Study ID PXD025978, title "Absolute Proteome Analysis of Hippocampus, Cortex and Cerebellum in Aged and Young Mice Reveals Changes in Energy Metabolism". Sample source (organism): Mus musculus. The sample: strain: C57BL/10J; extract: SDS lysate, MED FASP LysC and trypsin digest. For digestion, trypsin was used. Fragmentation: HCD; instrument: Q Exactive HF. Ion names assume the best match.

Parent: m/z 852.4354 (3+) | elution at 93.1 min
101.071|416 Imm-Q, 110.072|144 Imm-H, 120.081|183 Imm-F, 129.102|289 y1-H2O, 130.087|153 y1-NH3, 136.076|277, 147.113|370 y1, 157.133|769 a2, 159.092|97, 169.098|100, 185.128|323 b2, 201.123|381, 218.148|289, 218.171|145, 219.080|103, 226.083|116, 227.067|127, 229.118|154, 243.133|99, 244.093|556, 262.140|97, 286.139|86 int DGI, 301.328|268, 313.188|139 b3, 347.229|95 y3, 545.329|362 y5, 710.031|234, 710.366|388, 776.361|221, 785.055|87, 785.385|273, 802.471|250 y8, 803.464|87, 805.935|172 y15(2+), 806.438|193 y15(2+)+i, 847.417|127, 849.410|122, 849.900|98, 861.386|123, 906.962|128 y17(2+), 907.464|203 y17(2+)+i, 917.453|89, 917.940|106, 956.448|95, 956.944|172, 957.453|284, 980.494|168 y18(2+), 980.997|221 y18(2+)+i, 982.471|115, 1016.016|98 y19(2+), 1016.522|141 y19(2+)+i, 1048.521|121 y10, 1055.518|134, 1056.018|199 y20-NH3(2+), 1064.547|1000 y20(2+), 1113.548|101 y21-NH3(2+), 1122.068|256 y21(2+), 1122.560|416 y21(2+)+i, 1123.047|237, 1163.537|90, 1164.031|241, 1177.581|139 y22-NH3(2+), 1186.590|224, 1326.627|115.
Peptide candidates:
1. AIQDPAFSDGIRHVMDGSLPTSLK | very high, 99%
Monoisotopic mass: 2554.2850 Da
Mass error: -0.2 ppm
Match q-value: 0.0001
Source protein: E3 ubiquitin-protein ligase HUWE1 (Huwe1, Q7TMY8)
Species: Mus musculus
Neutral mass: 2554.284 Da
Order taken from the database: A1-I2, S8-D9, G10-V14, M15-D16, G17-L19, P20-T21, S22-L23